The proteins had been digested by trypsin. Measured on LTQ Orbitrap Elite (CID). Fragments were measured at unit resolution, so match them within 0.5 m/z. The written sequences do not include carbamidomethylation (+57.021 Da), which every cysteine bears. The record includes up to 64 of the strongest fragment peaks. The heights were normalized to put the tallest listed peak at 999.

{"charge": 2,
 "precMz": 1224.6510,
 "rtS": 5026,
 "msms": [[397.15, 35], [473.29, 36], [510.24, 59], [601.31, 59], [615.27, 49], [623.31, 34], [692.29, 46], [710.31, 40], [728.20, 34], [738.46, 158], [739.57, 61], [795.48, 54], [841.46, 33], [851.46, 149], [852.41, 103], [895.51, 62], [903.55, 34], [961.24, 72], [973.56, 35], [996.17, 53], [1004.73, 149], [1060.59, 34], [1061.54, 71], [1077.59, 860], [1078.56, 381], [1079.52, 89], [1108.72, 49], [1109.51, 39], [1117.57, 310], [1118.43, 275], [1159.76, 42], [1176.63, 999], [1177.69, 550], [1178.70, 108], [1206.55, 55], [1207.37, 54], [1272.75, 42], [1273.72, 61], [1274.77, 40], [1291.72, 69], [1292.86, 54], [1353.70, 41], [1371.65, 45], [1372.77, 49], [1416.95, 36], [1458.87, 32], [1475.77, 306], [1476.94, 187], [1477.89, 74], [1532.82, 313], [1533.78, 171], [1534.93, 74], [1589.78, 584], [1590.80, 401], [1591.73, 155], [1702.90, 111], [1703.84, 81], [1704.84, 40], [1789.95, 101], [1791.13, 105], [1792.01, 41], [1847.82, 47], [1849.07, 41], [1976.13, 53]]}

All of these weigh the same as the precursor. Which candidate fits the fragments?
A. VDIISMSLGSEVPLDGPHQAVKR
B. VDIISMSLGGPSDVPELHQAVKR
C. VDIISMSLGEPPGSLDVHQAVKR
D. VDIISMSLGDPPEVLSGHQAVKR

Option B: VDIISMSLGGPSDVPELHQAVKR. The b and y ion matches total 16 for A, 23 for B, 16 for C and 16 for D.

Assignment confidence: 0.99
Identified fragments:
473.29	y4+
510.24	b5-H2O+
601.31	y5+
728.20	b7-H2O+
738.46	y6+
739.57	y6+ 13C
795.48	y15++
841.46	b8-H2O+
851.46	y7+
852.41	y7+ 13C
895.51	y17++
973.56	b10+
1004.73	y19++
1060.59	y9-NH3+
1077.59	y9+
1078.56	y9+ 13C
1117.57	y21++
1159.76	y10-NH3+
1176.63	y10+
1177.69	y10+ 13C
1272.75	b13+
1273.72	y11-H2O+
1274.77	y11-H2O+ 13C
1291.72	y11+
1292.86	y11+ 13C
1353.70	b14-H2O+
1371.65	b14+
1458.87	y13-NH3+
1475.77	y13+
1476.94	y13+ 13C
1532.82	y14+
1533.78	y14+ 13C
1589.78	y15+
1590.80	y15+ 13C
1702.90	y16+
1703.84	y16+ 13C
1789.95	y17+
1791.13	y17+ 13C
1847.82	b18+
1976.13	b19+